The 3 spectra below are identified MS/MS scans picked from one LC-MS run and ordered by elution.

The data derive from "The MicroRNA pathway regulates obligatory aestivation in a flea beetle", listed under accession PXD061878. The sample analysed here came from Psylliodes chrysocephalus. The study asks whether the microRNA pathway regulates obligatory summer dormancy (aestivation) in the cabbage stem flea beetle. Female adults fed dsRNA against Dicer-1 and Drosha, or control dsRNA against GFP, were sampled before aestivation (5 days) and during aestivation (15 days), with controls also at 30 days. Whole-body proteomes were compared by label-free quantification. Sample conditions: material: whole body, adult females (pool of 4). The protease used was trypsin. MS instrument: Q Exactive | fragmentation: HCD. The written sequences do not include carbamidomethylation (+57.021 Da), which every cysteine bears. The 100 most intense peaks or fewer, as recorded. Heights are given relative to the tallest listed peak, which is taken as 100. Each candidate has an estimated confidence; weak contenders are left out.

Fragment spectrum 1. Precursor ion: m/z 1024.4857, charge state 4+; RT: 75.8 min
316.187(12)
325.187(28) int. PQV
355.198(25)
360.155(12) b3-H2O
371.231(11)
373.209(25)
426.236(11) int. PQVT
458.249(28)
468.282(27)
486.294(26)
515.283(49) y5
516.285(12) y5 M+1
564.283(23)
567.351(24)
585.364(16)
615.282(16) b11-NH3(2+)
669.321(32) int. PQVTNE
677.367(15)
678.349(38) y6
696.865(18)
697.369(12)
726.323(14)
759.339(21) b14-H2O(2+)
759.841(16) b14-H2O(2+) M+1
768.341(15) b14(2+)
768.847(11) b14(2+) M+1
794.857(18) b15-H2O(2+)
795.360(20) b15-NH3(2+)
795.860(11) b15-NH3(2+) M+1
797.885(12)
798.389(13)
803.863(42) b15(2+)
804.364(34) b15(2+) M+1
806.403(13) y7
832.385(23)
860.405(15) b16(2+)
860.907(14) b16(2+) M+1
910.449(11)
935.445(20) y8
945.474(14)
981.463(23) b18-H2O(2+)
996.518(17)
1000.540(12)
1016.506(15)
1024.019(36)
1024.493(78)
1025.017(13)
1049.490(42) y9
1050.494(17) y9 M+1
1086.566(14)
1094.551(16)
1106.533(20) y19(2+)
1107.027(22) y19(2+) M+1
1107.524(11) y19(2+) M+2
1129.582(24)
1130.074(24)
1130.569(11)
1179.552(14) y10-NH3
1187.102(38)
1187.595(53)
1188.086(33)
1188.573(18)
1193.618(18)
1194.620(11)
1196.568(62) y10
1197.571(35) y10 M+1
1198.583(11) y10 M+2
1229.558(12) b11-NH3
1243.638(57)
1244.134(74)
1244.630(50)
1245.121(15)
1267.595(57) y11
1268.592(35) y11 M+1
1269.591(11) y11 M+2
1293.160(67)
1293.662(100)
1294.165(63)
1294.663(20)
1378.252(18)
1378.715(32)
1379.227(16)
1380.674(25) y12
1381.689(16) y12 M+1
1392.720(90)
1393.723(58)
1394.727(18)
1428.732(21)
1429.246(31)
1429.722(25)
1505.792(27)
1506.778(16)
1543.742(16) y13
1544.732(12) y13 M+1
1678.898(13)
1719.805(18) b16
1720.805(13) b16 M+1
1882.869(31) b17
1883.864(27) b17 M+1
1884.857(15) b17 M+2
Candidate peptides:
* ETFPNATDRDVMSAALYPQVTNEYLAFNEQYGPVDK with an M+1 precursor (confidence 0.90)
Mods: none; Molecular formula: C182H269N45O61S; Residues the ladder does not order: E1-A14, P18-E23, G32-K36

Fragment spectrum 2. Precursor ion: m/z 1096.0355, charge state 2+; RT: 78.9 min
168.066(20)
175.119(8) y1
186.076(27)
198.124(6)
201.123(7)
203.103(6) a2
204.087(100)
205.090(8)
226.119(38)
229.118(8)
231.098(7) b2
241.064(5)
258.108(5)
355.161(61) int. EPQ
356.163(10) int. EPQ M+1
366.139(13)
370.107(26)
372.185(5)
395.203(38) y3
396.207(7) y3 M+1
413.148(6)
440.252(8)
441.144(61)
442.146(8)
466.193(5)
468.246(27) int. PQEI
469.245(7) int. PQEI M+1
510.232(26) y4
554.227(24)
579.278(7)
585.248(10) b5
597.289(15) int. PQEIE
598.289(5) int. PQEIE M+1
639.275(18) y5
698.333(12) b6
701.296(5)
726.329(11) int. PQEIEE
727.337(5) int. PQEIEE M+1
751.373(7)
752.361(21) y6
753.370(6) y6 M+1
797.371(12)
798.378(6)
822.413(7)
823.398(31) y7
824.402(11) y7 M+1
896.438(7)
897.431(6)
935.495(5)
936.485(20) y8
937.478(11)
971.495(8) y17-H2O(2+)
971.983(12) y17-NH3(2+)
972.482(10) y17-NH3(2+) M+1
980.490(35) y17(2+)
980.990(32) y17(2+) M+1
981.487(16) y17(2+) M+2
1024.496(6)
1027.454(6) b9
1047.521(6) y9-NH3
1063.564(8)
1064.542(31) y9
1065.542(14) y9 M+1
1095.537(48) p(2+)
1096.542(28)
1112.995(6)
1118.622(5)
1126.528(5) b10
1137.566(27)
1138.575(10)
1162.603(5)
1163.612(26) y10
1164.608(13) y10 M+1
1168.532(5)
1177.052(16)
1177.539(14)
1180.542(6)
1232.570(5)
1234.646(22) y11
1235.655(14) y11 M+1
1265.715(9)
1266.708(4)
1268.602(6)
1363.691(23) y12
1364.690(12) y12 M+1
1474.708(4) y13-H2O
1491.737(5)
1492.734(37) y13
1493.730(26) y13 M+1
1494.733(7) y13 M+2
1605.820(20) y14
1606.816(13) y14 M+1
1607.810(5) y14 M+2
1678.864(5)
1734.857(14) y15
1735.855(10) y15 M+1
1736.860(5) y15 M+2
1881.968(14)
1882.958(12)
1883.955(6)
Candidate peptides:
* TEPQEIEEAVQLALEN[Deamidated]GYR with an M+1 precursor (confidence 0.90)
Mods: deamidation on N16; Molecular formula: C94H148N24O36; Residues the ladder does not order: T1-E2, P3-Q4, G17-Y18

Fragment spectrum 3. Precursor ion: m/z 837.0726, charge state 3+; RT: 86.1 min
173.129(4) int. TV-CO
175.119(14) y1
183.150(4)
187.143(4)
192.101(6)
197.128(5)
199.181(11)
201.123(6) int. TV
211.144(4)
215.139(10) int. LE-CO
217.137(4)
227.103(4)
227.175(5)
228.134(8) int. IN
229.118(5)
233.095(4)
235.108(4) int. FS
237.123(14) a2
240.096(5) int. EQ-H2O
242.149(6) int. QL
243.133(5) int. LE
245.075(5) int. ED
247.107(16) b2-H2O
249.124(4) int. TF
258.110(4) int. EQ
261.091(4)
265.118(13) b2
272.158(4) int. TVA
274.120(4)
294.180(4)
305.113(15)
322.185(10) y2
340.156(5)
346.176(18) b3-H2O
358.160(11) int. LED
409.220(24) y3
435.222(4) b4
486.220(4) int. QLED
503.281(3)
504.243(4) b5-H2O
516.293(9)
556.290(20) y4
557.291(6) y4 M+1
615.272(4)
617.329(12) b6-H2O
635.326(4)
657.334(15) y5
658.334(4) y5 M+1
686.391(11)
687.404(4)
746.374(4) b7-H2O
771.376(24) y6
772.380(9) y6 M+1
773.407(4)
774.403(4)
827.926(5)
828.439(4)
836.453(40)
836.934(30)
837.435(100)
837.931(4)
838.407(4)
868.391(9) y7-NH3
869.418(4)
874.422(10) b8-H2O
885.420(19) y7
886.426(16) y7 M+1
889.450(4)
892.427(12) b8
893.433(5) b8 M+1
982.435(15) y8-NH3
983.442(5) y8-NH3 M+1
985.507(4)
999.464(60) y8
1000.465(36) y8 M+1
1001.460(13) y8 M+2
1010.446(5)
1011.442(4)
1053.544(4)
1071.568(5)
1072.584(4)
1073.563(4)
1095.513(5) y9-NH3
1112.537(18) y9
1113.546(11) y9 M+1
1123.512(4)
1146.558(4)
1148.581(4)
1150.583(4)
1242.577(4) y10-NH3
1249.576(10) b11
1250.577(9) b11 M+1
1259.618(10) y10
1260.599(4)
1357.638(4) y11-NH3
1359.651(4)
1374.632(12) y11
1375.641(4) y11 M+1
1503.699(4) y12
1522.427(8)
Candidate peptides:
* YTVASLEQLEDFINNNTFSFR with an M+1 precursor (confidence 0.99)
Mods: none; Molecular formula: C113H166N28O37; Residues the ladder does not order: Y1-T2, V3-A4, S5-Q8